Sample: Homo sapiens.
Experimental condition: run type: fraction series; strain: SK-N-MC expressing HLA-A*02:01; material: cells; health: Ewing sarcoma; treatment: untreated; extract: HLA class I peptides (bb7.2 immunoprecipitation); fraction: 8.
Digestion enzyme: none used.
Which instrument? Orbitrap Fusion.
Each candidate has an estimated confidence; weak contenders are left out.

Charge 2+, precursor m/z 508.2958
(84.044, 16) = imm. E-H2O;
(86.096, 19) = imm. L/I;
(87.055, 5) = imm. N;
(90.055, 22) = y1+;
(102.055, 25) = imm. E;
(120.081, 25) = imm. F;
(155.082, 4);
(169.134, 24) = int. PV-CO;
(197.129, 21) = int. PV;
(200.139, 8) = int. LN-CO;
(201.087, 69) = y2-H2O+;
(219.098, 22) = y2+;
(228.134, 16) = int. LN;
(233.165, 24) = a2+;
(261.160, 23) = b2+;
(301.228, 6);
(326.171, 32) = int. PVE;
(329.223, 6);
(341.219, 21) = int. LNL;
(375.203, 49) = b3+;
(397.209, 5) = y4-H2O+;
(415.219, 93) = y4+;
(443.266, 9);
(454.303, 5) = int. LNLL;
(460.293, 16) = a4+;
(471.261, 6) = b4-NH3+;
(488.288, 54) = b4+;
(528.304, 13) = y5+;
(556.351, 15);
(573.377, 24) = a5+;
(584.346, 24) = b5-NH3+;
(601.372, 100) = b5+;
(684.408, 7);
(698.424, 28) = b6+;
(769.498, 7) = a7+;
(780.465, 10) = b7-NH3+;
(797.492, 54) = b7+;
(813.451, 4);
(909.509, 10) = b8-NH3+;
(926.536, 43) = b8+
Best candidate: FLNLLPVEA (very strong)
Mods: none
Elemental formula: C49H78N10O13
Calculated monoisotopic mass: 1014.5750 Da
Precursor mass error: +2.0 ppm
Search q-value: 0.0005
From protein: E3 ubiquitin-protein ligase RNF13 (RNF13, O43567)
Protein positions: 26-34
Species: Homo sapiens
Precursor neutral mass: 1014.577 Da